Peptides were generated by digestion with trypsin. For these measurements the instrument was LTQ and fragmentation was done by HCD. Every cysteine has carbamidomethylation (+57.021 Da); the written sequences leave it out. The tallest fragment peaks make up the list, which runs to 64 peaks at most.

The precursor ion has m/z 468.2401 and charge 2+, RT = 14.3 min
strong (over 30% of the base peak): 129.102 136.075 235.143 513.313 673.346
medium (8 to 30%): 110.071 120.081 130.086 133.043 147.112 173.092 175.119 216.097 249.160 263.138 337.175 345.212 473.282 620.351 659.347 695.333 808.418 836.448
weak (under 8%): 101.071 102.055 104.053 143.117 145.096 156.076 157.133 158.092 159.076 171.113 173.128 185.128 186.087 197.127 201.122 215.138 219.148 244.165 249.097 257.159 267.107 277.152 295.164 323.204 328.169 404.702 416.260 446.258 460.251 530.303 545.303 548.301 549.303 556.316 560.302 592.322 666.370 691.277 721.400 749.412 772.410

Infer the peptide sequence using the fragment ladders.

The uncharged mass of the precursor at m/z 468.2401 (2+) is 934.466 Da.

Starting from water plus a proton (19.018), the y series reads from the C-terminus:
y1 175.119: +156.101 = R
y3 416.260: +241.141 = a gap consistent with L/I + Q
y4 513.313: +97.053 = P
y5 673.346: +160.033 = C(+57.02)
y6 772.410: +99.064 = V
Subtracting the last y ion from MH+: 163.06 = Y

Combined: YVCP[gap 241.141]R. These steps give only the mass of each gap.

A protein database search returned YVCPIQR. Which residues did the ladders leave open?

241.141: IQ, 241.143 by calculation
Calculated mass 934.469 Da; observed 934.466 Da.

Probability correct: 0.99
Ions assigned: 175.119 is y1, 416.260 is y3, 513.313 is y4, 257.159 is y4²⁺, 673.346 is y5, 337.175 is y5²⁺, 772.410 is y6, 263.138 is b2, 158.092 is y1-NH3, 235.143 is a2, 101.071 is imm. Q, 133.043 is imm. C(cam), 136.075 is imm. Y